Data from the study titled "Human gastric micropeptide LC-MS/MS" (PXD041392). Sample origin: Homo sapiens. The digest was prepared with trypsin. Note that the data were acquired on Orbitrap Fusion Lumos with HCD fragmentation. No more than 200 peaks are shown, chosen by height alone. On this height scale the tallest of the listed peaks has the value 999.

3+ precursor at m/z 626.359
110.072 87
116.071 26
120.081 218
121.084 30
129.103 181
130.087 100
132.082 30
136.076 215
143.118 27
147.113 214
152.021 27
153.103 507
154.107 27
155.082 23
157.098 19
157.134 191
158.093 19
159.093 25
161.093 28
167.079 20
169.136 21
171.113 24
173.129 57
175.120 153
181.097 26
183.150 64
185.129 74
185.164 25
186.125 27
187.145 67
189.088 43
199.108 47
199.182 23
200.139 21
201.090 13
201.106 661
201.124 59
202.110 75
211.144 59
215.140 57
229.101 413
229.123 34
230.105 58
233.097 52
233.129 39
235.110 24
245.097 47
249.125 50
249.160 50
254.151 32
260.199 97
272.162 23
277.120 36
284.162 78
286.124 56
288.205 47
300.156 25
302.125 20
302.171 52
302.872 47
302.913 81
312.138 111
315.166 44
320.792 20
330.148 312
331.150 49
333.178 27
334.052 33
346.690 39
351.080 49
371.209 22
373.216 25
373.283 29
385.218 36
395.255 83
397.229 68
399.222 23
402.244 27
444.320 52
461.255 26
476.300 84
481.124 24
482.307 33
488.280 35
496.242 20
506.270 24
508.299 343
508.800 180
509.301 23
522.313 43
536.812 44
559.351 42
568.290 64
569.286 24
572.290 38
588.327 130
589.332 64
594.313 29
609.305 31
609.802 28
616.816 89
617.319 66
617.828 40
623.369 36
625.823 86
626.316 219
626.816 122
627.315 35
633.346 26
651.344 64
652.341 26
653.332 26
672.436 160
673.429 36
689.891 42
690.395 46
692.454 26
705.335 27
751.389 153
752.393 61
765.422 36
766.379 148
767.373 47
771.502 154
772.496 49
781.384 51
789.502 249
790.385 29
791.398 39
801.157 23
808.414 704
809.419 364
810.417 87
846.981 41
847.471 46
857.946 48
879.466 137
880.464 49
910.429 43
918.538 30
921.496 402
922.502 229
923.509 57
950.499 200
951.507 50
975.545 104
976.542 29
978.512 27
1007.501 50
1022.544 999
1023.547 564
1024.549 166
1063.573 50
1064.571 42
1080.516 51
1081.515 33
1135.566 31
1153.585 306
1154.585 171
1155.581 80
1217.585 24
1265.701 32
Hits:
1. ALNSIIDVYHKYSLIK, probability 90%
Mods: none
Molecular formula: C88H141N21O24
Calculated mass: 1876.0458 Da
Source protein: Protein S100-A8 (S100A8, P05109)
Position in protein: 8-23
Taxon: Homo sapiens
Measured neutral mass: 1876.055 Da
Peak labels:
y(1): 147.113
y(2): 260.199
y(3): 373.283
y(3)^2: 187.145
y(5): 623.369
y(10): 1265.701
y(10)^2: 633.346
y(11)^2: 689.891
y(14)^2: 846.981
b(2): 185.129
y(1)-H2O: 129.103
y(1)-NH3: 130.087
a(2): 157.134
imm H: 110.072
imm Y: 136.076
y(11)^2+i: 690.395
Apparently also in the isolation window: PMTLGYWNIR [z=2] - y(1) 175.120, b(2) 229.101, y(2) 288.205, b(3) 330.148, y(3) 402.244, y(4) 588.327, y(5) 751.389, y(6) 808.414, y(7) 921.496, y(8) 1022.544, y(9) 1153.585